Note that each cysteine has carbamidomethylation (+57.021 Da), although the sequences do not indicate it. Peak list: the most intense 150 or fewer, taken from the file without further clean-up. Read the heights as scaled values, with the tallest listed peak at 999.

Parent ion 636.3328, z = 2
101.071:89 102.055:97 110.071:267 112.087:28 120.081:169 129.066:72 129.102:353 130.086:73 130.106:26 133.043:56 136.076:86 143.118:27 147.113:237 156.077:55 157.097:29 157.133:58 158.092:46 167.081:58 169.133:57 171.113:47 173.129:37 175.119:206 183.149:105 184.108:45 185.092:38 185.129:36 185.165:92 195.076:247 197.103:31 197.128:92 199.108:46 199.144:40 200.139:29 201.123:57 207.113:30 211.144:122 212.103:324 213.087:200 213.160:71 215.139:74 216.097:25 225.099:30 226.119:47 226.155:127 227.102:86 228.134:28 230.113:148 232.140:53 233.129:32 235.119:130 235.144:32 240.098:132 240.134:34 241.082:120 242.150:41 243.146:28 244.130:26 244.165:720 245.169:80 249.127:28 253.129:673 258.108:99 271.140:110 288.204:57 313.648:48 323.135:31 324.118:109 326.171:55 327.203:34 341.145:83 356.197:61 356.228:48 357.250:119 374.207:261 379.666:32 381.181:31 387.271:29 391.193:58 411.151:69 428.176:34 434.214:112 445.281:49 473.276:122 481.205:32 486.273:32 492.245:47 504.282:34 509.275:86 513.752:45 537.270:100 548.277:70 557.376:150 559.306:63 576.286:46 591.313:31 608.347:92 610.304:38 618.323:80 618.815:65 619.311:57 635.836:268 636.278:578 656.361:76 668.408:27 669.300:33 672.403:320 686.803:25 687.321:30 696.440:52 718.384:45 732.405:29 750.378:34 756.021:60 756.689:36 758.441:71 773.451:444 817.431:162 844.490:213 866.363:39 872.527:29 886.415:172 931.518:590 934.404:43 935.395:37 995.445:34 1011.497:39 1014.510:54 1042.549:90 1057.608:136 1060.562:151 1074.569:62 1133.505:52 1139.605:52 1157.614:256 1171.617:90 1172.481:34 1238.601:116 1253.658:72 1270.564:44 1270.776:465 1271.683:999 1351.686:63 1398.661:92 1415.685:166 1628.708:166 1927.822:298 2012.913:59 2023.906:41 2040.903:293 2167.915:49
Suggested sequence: NPESATN(deam)GIVLR (confident, 99%)
Share of listed intensity explained: 22%; Backbone bonds with an ion: 10 of 11; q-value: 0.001; Precursor neutral mass: 1270.651 Da; Order not shown by the fragments: G8-I9
Identified fragments: [(102.055, "immonium E"), (112.087, "immonium R-NH3"), (158.092, "y1-NH3"), (175.119, "y1"), (184.108, "a2"), (195.076, "b2-NH3"), (212.103, "b2"), (288.204, "y2"), (323.135, "b3-H2O"), (324.118, "b3-NH3"), (341.145, "b3"), (387.271, "y3"), (411.151, "b4-NH3"), (428.176, "b4"), (481.205, "b5-H2O"), (557.376, "y5"), (672.403, "y6"), (773.451, "y7"), (844.490, "y8"), (931.518, "y9"), (1042.549, "y10-H2O"), (1060.562, "y10"), (1139.605, "y11-H2O"), (1157.614, "y11")]

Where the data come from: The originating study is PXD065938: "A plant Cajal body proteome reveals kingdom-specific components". Source species: Nicotiana benthamiana. Conditions of this sample: material: leaf nuclear fractions and isolated Cajal bodies; extract: fluorescence-activated sorted nuclei and particles, crosslink reversed; method: label-free, Orbitrap Exploris 480, top20 HCD; pooled peak list. Digestion of the proteins employed trypsin. Charge deconvolution was applied to those fragments whose charge was readable.